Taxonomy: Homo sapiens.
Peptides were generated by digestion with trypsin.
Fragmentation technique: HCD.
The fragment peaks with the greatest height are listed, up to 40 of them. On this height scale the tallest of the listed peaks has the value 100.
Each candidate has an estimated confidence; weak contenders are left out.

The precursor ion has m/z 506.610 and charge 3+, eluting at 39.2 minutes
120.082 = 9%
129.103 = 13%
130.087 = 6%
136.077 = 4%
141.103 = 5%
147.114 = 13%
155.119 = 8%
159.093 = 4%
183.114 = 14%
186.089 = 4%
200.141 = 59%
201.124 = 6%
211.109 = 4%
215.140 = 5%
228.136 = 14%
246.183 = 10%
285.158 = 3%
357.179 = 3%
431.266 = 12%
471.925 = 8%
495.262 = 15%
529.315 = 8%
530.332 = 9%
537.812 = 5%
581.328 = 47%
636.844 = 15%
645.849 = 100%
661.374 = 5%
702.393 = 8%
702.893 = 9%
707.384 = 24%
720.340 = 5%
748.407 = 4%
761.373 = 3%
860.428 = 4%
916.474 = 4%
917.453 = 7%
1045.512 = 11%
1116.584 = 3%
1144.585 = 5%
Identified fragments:
y12^2 645.849
a2 200.141
y11^2 581.328
y12-18^2 636.844
b2 228.136
y1 147.114
y1-18 129.103
y4 431.266
y2 246.183
y5 530.332
y13^2 isotope 702.893
y13^2 702.393
y1-17 130.087
b11 1144.585
y6 661.374
y10^2 537.812
internal-GQ 186.089
y7 748.407
b2-17 211.109
b3 357.179
internal-VGQ 285.158
a11 1116.584
Peptide call: NLESARVSMVGQVK (99%)
Modifications: none
Explained intensity: 71%
Backbone bonds with an ion: 11 of 13
Source protein: Protein phosphatase methylesterase 1 (PPME1, Q9Y570)
Protein positions: 223-236
Precursor neutral mass: 1516.808 Da